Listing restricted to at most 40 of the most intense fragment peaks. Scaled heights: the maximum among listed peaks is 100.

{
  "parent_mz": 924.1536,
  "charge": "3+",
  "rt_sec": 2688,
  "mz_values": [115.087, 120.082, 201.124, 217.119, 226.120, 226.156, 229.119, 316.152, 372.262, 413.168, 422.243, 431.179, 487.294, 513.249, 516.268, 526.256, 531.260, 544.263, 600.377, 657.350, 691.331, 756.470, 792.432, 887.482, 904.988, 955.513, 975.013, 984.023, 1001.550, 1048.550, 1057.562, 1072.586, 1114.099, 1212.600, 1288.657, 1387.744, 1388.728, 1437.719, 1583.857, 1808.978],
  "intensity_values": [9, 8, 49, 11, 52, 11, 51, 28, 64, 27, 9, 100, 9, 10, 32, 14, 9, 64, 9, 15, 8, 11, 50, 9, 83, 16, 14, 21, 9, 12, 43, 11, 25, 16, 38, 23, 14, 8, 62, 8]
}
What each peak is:
372.262	y3 +PKK
487.294	y4 +D
600.377	y5 +L
756.470	y7 +GV
1001.550	y9 +NM
1072.586	y10 +A
1288.657	y12 +SE
1387.744	y13 +V
1583.857	y15 +PV
792.432	y15++
1808.978	y17 +PQ
904.988	y17++
955.513	y18++ +T
984.023	y19++ +G
1057.562	y20++ +F
1114.099	y21++ +I
229.119	b2 +DL
316.152	b3 +S
431.179	b4 +D
544.263	b5 +I
657.350	b6 +I
975.013	y19-H2O++
1048.550	y20-H2O++
413.168	b4-H2O
526.256	b5-H2O
201.124	a2
516.268	a5
226.120	int PQ
226.156	int PK
422.243	int PQPV
120.082	immonium F
Candidates:
* DLSDIIFGTPQPVVSEANMGVLDPKK | 0.99
Formula: C123H200N30O40S
Monoisotopic mass: 2769.4259 Da
Error: +4.7 ppm
From protein: Carbon monoxide dehydrogenase (SAMN02745219_00981, A0A1M6DNC7)
Peptide ends: one end was not made by the enzyme
Order not shown by the fragments: D1-L2, P10-Q11, P12-V13, S15-E16, N18-M19, G20-V21, P24-K26

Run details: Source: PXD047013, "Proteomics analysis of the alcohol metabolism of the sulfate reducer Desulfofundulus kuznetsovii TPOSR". The biological source of the sample is Desulfofundulus sp. TPOSR. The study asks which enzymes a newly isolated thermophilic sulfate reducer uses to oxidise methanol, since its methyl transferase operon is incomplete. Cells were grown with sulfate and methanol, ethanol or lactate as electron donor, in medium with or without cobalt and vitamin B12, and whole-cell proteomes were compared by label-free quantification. Sample conditions: strain: TPOSR (DSM 110707); genome: GCF_011393055.1; material: cells; time: mid-exponential phase. Proteolysis was carried out with trypsin. Acquisition details: instrument Orbitrap Exploris 480, fragmentation HCD.